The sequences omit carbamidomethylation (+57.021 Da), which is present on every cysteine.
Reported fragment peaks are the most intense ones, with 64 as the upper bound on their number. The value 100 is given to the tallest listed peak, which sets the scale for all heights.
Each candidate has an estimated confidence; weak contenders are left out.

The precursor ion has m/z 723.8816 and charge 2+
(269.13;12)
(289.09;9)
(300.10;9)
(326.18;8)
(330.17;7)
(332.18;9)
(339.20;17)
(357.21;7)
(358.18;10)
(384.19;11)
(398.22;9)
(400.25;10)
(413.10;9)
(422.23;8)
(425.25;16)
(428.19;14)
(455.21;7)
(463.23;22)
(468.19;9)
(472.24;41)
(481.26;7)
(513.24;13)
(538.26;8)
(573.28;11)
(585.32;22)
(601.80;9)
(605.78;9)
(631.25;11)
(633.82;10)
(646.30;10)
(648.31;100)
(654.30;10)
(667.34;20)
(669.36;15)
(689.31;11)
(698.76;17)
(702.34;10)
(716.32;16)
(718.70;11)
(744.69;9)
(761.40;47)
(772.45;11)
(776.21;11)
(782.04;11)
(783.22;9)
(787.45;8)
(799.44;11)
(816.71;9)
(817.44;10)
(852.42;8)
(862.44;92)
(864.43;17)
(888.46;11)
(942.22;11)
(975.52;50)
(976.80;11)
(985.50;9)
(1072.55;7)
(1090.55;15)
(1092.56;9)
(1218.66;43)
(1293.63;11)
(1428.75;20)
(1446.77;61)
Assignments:
mz,ion
463.23,y(4)
648.31,y(6)
761.40,y(7)
862.44,y(8)
975.52,y(9)
1090.55,y(10)
1218.66,y(11)
667.34,y(12)++
357.21,b(3)
472.24,b(4)
585.32,b(5)
799.44,b(7)
1072.55,y(10)-H2O
339.20,b(3)-H2O
455.21,b(4)-NH3
330.17,internal-DLT
Likeliest peptide: LDKDLTIGQMQGK (confident)
Modifications: none
Elemental formula: C61H107N17O21S
Calculated mass: 1445.7548 Da
Explained intensity: 47%
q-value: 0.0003
Source protein: Protein phosphatase methylesterase 1 (Ppme1, Q8BVQ5)
Protein positions: 326-338
Species: Mus musculus
Measured neutral mass: 1445.749 Da
Residues the ladder does not order: G8-Q9, M10-K13

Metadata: Biological source: Mus musculus. Conditions of this sample: material: sperm from caudal epididymis; time: 8 weeks old; multiplexed genotypes: Tmem232 knockout and wild type. Enzyme used for proteolysis: trypsin. The mass spectrometer was timsTOF Pro. Fragment m/z values are singly charged equivalents where a charge could be assigned, and as recorded otherwise.